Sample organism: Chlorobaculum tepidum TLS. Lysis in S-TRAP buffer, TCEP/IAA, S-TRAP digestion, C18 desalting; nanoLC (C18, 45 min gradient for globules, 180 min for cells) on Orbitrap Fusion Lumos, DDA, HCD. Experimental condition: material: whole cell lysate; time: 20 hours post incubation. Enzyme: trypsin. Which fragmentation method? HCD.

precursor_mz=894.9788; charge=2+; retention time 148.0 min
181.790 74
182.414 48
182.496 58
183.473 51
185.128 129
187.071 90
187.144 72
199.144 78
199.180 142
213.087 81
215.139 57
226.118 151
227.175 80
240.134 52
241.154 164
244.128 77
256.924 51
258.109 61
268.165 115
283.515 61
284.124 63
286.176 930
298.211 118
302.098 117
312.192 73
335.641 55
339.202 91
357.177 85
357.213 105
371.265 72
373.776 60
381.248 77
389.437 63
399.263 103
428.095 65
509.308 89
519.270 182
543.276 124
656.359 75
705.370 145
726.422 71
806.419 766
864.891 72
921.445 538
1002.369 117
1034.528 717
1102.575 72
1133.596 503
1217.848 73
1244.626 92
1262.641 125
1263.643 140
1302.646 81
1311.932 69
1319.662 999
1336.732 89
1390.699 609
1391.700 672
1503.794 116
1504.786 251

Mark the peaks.
y(4) = 519.270, y(6) = 705.370, y(7) = 806.419, y(8) = 921.445, y(9) = 1034.528, y(10) = 1133.596, y(11) = 1262.641, y(12) = 1319.662, y(13) = 1390.699, y(14) = 1503.794, b(3) = 286.176, b(4) = 399.263, b(7) = 656.359, y(11)-H2O = 1244.626, y(12)-NH3 = 1302.646, b(3)-H2O = 268.165, b(4)-H2O = 381.248, b(6)-H2O = 509.308, a(4) = 371.265, internal AL = 185.128, internal GE = 187.071, internal LL-CO = 199.180, internal LL = 227.175, internal AGE = 258.109, internal ALL = 298.211, internal AGEV = 357.177, y(11)+i = 1263.643, y(13)+i = 1391.700

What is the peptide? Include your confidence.
TALLAGEVIDTSVMNVR, probability 99%

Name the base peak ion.
The identity of the m/z 1319.662 peak is y(12): the last 12 residues (GEVIDTSVMNVR), charge 1+.